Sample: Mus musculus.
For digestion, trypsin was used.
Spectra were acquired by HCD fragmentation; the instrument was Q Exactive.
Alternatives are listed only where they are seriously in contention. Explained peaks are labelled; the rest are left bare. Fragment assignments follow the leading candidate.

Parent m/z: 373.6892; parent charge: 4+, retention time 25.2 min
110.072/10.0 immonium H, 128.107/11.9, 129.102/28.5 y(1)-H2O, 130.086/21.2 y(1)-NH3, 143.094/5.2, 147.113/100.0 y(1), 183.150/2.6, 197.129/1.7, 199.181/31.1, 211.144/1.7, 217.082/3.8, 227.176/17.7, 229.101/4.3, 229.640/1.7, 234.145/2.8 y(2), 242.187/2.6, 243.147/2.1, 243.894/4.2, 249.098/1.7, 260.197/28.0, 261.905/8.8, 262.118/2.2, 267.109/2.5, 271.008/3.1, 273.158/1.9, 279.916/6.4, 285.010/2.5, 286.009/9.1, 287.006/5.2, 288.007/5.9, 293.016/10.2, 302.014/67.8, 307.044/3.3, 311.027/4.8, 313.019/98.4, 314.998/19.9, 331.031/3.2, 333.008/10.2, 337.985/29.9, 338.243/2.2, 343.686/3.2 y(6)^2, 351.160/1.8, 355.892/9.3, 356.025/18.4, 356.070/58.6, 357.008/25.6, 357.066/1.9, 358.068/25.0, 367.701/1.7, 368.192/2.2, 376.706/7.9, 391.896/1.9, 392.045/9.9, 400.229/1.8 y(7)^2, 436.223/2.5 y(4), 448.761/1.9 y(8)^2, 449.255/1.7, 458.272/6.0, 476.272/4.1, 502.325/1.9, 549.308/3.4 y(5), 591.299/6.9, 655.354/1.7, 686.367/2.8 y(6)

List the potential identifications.
GEHGNTPLHLAMSK
Match probability: 0.99

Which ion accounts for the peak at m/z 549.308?
m/z 549.308 is labelled y(5), which refers to the last 5 residues (LAMSK), charge 1+.

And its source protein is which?
85/88 kDa calcium-independent phospholipase A2 (Pla2g6, P97819), residues 347 to 360.

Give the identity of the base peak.
That peak, m/z 147.113, is y(1): the last residue (K), charge 1+.

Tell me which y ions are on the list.
y1, y2, y4, y5, y6, y7 and y8.